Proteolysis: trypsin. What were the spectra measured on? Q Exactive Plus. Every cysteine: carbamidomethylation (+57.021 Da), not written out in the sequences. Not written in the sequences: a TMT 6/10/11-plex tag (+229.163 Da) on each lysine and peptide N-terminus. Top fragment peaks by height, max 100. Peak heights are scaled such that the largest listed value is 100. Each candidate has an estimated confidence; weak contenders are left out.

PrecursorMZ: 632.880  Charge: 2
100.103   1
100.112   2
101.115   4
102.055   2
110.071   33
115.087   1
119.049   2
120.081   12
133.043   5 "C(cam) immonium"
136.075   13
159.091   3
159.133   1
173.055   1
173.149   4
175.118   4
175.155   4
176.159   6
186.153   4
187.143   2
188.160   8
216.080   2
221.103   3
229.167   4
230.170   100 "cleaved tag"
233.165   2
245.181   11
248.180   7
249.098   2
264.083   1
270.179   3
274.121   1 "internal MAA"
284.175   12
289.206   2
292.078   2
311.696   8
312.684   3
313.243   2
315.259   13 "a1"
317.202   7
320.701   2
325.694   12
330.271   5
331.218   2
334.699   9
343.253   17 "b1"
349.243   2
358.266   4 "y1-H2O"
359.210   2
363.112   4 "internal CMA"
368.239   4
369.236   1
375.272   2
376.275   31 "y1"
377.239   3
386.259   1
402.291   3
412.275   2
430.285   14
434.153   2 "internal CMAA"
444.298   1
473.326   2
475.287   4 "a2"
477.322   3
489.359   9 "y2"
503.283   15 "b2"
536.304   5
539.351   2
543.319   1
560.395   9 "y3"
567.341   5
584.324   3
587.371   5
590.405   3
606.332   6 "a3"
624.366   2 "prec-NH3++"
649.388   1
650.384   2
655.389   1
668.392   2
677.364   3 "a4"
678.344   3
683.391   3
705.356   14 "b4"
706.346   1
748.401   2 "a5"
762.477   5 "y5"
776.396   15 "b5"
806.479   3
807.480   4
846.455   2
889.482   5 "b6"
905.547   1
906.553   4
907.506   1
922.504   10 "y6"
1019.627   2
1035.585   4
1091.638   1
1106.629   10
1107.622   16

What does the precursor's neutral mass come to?
Neutral mass = 2 × (m/z − 1.00728) = 1263.745 Da.

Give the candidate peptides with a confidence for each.
#1 LCMAALK 0.90

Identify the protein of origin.
Vitamin D-binding protein (GC, Q3MHN5), residues 121 to 127 (not unique: other genes encoding it, 1).

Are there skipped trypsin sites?
Missed sites: 0.

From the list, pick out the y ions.
y1, y2, y3, y5 and y6.